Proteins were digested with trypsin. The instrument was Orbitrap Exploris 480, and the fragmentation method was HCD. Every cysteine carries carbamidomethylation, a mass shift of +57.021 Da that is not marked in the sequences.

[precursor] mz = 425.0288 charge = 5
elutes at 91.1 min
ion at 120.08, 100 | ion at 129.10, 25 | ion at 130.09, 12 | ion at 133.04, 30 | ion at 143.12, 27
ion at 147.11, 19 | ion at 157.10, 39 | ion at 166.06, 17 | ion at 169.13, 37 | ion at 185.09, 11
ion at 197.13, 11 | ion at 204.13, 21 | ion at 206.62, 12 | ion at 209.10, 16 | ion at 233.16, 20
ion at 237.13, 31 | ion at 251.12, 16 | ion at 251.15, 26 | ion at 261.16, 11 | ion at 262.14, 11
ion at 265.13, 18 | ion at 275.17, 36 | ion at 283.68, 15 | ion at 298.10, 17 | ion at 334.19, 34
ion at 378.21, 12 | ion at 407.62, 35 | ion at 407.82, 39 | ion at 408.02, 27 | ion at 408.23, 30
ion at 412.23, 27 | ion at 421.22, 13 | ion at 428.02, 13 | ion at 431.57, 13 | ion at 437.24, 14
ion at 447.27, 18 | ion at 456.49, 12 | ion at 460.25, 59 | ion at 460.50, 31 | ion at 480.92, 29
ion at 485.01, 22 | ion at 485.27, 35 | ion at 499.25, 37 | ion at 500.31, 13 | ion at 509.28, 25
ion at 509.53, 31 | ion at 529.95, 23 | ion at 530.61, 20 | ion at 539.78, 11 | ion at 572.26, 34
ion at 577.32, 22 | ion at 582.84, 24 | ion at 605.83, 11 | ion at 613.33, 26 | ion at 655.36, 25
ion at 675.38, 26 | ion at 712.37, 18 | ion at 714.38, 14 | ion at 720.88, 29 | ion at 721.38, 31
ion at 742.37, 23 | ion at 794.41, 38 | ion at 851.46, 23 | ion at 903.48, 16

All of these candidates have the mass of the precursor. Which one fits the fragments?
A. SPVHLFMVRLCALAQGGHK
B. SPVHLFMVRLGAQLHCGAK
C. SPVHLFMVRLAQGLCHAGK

C; SPVHLFMVRLAQGLCHAGK. Matched b and y ions per candidate: 11 for A, 13 for B and 17 for C.

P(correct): 99%
Ion assignments: imm(F) (120.08) | y1-H2O+ (129.10) | y1-NH3+ (130.09) | imm(C(cam)) (133.04) | y1+ (147.11) | a2+ (157.10) | b2+ (185.09) | y2+ (204.13) | y4++ (206.62) | y3+ (275.17) | int. PVH (334.19) | y18^5 (407.62) | y18^5 13C (407.82) | y18^5 13C2 (408.02) | y18^5 13C3 (408.23) | y4+ (412.23) | b4+ (421.22) | y12+++ (437.24) | int. PVHL (447.27) | y13+++ (480.92) | y14+++ (529.95) | y5+ (572.26) | y11++ (605.83) | y16+++ (613.33) | y12++ (655.36) | y13-NH3++ (712.37) | y13++ (720.88) | y13++ 13C (721.38) | y7+ (742.37) | y14++ (794.41)